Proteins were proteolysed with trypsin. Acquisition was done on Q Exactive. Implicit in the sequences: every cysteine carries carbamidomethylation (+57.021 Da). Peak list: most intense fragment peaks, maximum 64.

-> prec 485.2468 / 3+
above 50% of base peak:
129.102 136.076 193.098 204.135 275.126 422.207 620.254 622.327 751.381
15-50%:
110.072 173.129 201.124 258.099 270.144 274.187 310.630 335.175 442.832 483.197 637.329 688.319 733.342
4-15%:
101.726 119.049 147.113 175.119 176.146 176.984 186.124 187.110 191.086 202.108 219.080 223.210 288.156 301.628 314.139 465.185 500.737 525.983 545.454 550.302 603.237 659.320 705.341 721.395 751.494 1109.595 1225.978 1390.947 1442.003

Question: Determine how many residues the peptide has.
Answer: It has 14 residues.

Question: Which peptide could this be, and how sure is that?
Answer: HHSGSNIVSLSMGK (almost certain)

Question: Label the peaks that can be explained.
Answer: 110.072: immonium H, 129.102: y1-H2O, 147.113: y1, 173.129: int(SL-CO), 186.124: y2-H2O, 187.110: y2-NH3, 191.086: int(SM-CO), 201.124: int(SL), 204.135: y2, 219.080: int(SM), 270.144: int(SLS-H2O), 275.126: b2, 288.156: int(SLS), 301.628: b6-H2O++, 310.630: b6++, 335.175: y3, 422.207: y4, 603.237: b6-NH3, 620.254: b6, 622.327: y6, 705.341: a7, 721.395: y7, 733.342: b7

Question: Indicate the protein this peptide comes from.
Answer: Lipoprotein (HMPREF9195_01319, A0AA87NMA6, Treponema medium), residues 142 to 155.

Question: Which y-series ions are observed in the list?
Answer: y1, y2, y3, y4, y6 and y7.